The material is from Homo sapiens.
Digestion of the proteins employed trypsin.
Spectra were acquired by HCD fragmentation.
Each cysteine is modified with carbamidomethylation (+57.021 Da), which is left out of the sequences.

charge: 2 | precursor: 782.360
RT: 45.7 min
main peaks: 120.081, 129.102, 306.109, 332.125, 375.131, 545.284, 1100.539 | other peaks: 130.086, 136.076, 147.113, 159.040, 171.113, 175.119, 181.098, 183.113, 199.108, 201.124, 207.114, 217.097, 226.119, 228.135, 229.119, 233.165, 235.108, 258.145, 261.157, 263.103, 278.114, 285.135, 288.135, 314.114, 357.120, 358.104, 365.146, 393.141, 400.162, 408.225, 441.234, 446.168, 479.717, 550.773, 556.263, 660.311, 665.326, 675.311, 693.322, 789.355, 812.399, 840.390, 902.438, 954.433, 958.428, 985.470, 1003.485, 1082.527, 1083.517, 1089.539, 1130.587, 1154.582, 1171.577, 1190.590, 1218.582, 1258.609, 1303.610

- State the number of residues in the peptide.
  It contains 13 residues.

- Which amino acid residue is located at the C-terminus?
  Lysine, written K.

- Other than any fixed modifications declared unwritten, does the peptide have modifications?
  Yes, as follows: carbamylation on the N-terminus.

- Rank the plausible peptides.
  1. [Carbamyl]-DFSAPTLEDHFNK (99%)

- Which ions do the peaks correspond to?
  120.081 (F immonium); 129.102 (y1-H2O); 130.086 (y1-NH3); 147.113 (y1); 159.040 (b1); 171.113 (int(PT-CO)); 181.098 (int(PT-H2O)); 199.108 (int(PT)); 207.114 (int(FS-CO)); 217.097 (int(FS-H2O)); 235.108 (int(FS)); 261.157 (y2); 278.114 (a2); 285.135 (int(HF)); 306.109 (b2); 365.146 (a3); 375.131 (b3-H2O); 393.141 (b3); 400.162 (int(DHF)); 408.225 (y3); 441.234 (int(PTLE)); 446.168 (b4-H2O); 545.284 (y4); 550.773 (y9++); 556.263 (int(PTLED)); 660.311 (y5); 693.322 (int(PTLEDH)); 789.355 (y6); 902.438 (y7); 985.470 (y8-H2O); 1003.485 (y8); 1082.527 (y9-H2O); 1083.517 (y9-NH3); 1100.539 (y9); 1171.577 (y10); 1258.609 (y11)

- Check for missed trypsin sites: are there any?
  No.

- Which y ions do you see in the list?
  y1, y2, y3, y4, y5, y6, y7, y8, y9, y10 and y11.

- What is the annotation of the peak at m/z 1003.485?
  Assignment for m/z 1003.485: y8, i.e. the last 8 residues (TLEDHFNK), charge 1+.

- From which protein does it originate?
  Microfibrillar-associated protein 1 (MFAP1, P55081), residues 359 to 371.